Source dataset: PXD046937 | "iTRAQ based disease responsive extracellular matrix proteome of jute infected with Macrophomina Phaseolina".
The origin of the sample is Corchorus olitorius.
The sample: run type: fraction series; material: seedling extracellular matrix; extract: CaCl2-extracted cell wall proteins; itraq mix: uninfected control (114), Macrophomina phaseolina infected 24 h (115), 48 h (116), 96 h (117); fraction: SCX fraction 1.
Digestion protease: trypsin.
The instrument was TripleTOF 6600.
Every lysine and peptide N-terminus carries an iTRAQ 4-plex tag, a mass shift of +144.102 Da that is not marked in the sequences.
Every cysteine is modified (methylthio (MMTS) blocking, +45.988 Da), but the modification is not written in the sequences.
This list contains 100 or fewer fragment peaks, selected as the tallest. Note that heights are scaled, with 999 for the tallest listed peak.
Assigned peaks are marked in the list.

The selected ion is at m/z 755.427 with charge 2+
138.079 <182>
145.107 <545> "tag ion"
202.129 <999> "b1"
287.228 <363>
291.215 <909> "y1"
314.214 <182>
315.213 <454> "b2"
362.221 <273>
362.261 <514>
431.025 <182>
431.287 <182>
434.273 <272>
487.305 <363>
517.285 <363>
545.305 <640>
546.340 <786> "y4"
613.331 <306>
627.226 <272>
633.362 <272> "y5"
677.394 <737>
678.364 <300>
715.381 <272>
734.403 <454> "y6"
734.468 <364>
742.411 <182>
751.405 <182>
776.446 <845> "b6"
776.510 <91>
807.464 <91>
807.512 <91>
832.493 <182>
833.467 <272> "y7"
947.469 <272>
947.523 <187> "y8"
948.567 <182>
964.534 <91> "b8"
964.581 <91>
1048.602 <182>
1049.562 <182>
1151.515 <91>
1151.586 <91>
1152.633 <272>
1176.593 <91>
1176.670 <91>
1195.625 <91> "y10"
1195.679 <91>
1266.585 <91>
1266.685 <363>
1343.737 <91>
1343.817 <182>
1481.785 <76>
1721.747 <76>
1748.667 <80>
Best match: GIFTNVTSPSAK [0.99]
Modifications: only the fixed ones
Monoisotopic mass: 1508.8442 Da
Explained intensity: 39%
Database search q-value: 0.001
Protein: Sedoheptulose-1,7-bisphosphatase, chloroplastic (COLO4_25669, A0A1R3I0N1)
Measured neutral mass: 1508.839 Da